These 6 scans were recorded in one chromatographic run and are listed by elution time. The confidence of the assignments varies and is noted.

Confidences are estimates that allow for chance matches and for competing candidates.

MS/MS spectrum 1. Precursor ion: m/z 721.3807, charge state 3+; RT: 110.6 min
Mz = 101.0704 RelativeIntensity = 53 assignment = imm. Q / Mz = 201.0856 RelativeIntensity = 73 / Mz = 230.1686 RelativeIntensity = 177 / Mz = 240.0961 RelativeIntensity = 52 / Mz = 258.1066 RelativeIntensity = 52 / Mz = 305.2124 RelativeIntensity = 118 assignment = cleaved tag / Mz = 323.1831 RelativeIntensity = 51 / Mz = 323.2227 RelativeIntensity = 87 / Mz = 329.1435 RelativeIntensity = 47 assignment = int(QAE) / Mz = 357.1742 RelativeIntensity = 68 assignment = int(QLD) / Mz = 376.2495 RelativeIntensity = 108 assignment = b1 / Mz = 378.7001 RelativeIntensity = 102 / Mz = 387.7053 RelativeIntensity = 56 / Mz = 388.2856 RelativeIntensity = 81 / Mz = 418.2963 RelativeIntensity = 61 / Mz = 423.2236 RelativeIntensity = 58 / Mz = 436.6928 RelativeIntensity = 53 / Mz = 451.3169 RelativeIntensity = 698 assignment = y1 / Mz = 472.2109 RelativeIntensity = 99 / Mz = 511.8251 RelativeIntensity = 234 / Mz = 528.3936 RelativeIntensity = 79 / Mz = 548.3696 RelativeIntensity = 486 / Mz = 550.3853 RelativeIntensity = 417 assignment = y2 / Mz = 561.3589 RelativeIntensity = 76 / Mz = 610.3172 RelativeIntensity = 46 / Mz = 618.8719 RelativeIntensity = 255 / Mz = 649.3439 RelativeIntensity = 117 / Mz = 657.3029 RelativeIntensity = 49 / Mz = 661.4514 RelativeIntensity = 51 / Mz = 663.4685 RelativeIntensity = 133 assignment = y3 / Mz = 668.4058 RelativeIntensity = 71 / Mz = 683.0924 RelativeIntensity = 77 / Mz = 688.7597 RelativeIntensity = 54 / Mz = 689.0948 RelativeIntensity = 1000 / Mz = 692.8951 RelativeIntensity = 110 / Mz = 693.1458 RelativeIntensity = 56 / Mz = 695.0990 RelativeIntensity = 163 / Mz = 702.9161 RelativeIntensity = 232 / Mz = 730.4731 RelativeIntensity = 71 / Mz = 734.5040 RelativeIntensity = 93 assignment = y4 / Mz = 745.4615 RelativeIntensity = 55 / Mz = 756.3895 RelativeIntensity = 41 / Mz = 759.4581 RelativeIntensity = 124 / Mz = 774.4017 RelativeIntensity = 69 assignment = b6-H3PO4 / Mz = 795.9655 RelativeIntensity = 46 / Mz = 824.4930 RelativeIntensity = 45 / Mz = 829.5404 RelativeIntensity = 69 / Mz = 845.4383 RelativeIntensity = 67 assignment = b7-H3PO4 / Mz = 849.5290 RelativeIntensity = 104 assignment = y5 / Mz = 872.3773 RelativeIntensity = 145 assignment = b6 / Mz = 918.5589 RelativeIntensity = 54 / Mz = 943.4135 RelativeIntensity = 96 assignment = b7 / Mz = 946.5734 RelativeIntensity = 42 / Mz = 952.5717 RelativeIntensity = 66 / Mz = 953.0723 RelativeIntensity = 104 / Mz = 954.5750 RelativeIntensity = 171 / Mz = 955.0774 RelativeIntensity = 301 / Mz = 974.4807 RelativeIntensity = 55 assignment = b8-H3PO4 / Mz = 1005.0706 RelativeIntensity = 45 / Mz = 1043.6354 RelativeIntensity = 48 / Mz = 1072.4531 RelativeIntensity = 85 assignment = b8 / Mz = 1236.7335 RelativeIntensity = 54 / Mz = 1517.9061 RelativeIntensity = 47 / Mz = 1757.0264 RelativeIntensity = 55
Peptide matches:
* [+304.2071]-ASS[+79.9663]GGQAEQLDALVK[+304.2071] [tentative, 60%]
* [+304.2071]-AS[+79.9663]SGGQAEQLDALVK[+304.2071] [tentative, 40%]
The fragments leave the site open.
Neutral mass: 2161.120 Da

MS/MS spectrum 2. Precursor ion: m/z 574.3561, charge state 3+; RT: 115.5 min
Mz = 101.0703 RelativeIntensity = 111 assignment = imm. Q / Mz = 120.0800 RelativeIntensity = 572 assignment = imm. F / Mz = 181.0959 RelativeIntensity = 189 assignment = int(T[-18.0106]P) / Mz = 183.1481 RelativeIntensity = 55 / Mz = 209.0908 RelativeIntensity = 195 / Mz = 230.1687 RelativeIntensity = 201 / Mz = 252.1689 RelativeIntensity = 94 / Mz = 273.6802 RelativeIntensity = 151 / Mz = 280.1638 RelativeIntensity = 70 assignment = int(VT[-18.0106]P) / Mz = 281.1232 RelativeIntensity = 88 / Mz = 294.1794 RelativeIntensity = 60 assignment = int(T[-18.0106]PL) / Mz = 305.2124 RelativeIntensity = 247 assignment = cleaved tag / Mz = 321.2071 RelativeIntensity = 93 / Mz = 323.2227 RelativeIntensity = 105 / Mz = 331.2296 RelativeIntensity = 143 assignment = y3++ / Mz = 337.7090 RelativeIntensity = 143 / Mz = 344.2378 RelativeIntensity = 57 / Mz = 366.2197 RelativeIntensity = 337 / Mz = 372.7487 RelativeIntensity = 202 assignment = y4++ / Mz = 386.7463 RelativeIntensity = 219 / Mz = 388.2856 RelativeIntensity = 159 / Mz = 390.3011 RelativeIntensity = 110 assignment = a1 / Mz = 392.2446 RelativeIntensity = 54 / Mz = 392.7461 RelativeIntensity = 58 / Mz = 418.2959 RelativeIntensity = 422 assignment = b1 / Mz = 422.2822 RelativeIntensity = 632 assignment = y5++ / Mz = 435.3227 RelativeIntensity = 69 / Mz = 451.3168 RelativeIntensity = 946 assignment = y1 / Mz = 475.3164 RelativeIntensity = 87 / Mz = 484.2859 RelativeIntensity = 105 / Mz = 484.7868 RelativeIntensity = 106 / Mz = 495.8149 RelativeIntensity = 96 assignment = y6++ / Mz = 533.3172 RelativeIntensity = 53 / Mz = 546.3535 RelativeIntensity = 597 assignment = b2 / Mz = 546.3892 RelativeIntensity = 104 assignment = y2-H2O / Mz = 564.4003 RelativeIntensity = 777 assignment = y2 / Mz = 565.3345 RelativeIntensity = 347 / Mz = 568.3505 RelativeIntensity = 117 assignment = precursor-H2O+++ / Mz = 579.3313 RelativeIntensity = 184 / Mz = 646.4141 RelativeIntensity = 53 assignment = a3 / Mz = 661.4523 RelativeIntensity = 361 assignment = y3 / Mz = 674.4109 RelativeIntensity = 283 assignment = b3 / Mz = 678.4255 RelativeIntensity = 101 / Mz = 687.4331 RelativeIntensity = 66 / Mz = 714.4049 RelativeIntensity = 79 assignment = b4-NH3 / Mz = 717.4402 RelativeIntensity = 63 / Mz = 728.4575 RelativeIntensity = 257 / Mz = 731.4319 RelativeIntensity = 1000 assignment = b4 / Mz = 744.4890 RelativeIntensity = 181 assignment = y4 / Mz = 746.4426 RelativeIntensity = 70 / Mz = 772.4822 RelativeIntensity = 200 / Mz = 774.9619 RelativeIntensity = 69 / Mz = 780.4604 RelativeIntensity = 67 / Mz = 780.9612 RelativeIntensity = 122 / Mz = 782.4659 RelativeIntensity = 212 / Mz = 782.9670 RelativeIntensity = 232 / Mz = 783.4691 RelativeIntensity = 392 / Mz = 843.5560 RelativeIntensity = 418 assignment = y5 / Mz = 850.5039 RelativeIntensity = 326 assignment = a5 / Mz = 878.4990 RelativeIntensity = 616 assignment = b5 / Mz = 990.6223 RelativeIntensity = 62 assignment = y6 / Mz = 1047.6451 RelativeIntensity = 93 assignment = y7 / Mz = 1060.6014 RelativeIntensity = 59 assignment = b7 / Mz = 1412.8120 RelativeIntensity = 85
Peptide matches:
* [+304.2071]-LQQGFVT[-18.0106]PLK[+304.2071] [fairly confident, 90%]
Backbone bonds with an ion: 9 of 9 | Neutral mass: 1720.046 Da

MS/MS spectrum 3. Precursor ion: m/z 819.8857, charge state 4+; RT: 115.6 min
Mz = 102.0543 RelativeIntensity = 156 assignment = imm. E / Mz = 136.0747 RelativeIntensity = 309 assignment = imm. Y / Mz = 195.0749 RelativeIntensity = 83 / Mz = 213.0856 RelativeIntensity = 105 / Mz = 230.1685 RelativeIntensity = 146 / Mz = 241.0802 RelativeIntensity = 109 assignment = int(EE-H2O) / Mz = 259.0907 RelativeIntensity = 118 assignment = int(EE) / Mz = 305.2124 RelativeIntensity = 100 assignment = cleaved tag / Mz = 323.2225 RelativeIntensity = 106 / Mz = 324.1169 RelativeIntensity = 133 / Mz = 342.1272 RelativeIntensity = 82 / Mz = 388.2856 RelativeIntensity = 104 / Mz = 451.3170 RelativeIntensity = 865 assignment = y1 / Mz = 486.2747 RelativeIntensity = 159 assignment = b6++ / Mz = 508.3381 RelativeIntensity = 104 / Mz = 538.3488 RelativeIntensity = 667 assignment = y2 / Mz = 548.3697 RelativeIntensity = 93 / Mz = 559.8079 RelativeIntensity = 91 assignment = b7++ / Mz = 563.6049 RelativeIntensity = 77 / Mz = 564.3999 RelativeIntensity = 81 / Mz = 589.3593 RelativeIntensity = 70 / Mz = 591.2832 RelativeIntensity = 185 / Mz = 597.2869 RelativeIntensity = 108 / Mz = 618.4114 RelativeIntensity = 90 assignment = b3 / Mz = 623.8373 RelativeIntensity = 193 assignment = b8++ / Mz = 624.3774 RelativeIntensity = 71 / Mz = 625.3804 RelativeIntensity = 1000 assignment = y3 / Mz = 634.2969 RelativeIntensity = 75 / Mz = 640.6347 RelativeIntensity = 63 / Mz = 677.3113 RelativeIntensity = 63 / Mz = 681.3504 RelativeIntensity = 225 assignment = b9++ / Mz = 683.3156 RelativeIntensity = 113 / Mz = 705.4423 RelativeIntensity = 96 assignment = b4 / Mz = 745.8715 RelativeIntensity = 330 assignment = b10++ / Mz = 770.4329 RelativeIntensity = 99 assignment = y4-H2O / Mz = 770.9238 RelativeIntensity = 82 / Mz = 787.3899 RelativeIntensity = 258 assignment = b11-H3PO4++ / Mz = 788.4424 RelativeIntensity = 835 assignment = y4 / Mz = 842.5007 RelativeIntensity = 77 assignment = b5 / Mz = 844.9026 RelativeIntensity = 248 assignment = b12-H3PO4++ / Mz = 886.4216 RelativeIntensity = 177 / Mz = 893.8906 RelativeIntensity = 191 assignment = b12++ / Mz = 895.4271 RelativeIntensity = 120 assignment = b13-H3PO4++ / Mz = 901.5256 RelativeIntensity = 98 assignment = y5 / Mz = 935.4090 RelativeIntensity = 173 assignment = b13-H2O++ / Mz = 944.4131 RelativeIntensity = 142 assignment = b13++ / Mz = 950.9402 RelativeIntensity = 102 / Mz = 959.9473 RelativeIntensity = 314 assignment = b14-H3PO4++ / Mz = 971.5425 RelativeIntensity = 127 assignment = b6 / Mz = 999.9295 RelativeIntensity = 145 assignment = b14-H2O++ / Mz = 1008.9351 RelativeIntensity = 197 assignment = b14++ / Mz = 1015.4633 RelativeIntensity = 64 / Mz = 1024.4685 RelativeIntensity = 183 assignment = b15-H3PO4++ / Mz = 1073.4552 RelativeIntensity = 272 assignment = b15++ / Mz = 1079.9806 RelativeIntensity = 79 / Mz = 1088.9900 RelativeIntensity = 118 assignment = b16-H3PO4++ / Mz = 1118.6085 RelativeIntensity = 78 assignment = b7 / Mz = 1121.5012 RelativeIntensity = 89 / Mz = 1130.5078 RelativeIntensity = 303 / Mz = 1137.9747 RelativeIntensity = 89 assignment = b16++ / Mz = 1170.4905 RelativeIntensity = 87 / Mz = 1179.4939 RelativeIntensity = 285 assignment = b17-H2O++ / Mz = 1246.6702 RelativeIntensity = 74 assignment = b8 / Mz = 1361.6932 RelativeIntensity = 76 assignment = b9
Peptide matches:
* [+304.2071]-SLLSHEFQDET[+79.9663]DTEEETLYSSK[+304.2071] [tentative, 40%]
* [+304.2071]-SLLSHEFQDETDT[+79.9663]EEETLYSSK[+304.2071] [tentative, 40%]
The fragments leave the site open.
Neutral mass: 3275.514 Da

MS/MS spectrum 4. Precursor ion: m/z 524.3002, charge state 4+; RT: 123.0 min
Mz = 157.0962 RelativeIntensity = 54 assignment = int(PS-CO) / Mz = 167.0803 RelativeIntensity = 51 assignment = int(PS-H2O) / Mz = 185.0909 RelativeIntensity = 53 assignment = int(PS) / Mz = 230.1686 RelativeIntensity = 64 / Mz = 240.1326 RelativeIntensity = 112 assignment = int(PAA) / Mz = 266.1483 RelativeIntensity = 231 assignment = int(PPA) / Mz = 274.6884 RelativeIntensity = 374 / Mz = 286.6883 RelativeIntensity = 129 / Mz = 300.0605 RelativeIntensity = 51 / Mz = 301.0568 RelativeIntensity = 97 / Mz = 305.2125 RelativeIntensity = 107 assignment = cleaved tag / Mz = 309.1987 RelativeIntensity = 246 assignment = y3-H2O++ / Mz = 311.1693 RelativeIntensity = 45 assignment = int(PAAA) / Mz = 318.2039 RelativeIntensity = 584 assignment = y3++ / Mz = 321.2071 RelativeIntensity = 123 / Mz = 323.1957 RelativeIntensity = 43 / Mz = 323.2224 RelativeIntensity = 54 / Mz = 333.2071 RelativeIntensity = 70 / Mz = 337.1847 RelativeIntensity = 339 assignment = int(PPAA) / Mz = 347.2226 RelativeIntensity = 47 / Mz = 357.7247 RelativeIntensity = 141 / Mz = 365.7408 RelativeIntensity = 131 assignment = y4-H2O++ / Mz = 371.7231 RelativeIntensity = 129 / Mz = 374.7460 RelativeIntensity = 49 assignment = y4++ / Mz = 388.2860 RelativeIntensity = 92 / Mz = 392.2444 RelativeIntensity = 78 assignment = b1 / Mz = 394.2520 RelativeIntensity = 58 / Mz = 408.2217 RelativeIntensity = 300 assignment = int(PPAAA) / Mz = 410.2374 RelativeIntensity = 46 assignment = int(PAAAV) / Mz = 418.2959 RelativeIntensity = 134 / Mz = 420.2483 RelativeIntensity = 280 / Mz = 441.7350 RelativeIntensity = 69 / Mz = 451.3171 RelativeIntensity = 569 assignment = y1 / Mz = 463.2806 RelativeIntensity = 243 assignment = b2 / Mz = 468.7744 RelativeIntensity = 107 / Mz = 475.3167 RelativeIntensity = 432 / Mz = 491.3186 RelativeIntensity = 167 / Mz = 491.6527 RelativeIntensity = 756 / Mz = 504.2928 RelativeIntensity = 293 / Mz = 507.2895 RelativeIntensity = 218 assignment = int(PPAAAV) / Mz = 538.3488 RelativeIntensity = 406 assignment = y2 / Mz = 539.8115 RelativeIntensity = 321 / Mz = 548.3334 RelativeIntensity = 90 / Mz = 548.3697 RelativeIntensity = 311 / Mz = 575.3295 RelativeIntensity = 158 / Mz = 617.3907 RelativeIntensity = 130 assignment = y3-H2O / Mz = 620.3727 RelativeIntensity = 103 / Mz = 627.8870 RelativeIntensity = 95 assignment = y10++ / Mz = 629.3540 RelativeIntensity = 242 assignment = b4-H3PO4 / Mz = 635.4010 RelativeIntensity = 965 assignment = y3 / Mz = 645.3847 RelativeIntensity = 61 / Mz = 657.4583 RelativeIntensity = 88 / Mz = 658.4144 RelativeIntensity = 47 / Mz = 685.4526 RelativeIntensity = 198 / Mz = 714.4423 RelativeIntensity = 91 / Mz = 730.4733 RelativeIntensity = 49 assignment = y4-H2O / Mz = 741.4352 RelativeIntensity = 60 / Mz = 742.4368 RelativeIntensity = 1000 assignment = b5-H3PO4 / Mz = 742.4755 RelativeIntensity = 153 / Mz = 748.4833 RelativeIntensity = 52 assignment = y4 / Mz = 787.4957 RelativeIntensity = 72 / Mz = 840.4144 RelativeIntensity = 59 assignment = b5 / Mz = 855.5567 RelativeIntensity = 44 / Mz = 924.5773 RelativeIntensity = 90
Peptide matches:
* [+304.2071]-SAPS[+79.9663]LPPAAAVLPSK[+304.2071] [confident, 99%]
Backbone bonds with an ion: 7 of 14 | Neutral mass: 2093.172 Da

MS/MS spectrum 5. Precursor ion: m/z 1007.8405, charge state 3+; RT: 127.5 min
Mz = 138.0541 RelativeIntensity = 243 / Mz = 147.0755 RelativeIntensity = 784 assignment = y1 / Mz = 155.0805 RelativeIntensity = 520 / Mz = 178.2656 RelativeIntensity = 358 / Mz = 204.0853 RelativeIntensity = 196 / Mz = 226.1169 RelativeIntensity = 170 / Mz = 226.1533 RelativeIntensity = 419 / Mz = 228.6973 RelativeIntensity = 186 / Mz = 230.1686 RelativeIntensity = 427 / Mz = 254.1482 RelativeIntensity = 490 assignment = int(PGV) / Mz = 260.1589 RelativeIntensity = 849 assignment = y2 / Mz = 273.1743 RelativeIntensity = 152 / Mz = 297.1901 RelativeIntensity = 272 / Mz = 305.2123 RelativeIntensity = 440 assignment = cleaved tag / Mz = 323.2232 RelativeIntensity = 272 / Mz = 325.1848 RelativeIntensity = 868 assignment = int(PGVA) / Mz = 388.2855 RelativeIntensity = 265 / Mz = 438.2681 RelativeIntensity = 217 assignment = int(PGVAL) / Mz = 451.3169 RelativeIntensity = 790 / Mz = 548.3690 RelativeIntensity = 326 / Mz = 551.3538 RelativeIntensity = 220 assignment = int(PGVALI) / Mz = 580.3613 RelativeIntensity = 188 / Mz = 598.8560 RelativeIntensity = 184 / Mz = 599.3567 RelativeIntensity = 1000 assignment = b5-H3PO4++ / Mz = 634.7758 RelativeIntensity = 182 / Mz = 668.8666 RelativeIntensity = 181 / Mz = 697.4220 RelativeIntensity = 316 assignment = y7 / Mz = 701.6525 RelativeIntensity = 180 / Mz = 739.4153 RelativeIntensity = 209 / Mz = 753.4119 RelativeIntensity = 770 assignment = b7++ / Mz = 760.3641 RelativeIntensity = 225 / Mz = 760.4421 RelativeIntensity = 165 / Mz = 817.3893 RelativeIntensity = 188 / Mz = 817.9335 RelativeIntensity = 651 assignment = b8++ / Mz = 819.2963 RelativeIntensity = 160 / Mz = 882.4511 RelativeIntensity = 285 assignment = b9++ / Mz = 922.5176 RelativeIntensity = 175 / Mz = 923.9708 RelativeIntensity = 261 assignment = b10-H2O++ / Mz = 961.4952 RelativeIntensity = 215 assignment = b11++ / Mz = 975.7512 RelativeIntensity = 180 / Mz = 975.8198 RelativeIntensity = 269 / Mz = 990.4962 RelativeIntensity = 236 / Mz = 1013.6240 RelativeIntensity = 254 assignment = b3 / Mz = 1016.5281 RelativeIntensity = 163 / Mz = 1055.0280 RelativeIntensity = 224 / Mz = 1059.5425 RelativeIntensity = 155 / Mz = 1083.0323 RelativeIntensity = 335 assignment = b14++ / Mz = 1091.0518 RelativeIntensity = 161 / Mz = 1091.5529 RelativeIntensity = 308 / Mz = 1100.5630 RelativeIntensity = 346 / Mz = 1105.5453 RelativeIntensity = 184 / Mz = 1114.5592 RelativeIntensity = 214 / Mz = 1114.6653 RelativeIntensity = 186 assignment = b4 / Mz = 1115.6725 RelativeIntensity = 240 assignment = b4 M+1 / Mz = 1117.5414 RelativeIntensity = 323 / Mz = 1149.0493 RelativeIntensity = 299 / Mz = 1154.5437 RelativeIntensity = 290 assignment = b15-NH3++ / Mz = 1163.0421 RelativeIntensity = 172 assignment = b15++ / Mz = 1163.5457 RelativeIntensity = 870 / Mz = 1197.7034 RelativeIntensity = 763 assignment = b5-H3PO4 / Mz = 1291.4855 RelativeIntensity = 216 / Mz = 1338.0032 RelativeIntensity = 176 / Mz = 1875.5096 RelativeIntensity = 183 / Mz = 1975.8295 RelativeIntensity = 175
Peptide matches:
* [+304.2071]-EK[+304.2071]FTT[+79.9663]PIEETGGEGC[+57.0215]PGVALIQ [confident, 98%]
Backbone bonds with an ion: 10 of 21 | Neutral mass: 3020.500 Da

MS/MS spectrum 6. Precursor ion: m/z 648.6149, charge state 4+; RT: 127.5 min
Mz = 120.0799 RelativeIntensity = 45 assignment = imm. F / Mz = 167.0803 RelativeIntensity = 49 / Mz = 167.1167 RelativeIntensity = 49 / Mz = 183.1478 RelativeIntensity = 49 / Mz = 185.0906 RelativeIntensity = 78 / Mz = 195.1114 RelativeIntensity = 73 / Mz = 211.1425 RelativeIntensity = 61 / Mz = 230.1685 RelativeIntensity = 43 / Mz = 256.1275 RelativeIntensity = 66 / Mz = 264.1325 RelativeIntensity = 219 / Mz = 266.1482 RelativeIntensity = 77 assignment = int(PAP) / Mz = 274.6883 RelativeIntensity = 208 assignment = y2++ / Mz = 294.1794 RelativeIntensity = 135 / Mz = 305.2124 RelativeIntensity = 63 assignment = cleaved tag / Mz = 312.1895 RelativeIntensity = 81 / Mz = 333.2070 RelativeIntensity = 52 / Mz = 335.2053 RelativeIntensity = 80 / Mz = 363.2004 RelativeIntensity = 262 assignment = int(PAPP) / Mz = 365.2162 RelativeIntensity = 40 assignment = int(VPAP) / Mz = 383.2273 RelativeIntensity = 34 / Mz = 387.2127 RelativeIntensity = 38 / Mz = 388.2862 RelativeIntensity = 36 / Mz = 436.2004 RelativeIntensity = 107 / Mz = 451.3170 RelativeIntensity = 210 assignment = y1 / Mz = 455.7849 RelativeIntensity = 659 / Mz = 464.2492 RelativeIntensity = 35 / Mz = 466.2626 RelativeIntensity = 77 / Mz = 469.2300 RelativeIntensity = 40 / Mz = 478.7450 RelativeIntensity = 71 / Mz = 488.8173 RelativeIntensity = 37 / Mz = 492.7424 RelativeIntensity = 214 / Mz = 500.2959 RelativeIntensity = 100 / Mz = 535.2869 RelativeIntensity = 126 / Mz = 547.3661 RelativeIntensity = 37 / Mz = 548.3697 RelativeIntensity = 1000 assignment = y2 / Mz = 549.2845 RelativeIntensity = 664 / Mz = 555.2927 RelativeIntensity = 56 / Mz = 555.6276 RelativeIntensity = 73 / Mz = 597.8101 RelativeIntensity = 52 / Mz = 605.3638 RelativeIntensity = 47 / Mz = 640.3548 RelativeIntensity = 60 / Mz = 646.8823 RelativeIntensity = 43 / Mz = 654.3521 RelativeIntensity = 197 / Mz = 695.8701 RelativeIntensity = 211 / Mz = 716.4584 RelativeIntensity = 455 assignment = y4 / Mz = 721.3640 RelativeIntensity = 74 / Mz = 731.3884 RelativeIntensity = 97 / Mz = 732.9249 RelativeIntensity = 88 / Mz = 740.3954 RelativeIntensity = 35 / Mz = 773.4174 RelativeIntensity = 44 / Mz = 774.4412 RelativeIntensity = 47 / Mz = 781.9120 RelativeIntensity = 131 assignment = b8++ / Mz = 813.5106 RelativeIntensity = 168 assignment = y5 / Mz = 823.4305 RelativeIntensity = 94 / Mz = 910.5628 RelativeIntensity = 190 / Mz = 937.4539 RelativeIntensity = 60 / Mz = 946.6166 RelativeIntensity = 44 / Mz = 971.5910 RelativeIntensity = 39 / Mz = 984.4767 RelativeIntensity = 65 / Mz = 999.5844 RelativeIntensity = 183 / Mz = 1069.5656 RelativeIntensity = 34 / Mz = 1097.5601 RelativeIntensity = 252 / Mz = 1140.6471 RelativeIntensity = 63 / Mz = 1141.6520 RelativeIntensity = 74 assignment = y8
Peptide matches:
* [+304.2071]-K[+304.2071]FAFDAC[+57.0215]NDVPAPPK[+304.2071] with an M+2 precursor [tentative, 55%]
Neutral mass: 2590.430 Da (M+2 peak)

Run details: Conditions of this sample: fraction: 6. Digestion: trypsin. Ion dissociation was performed by HCD.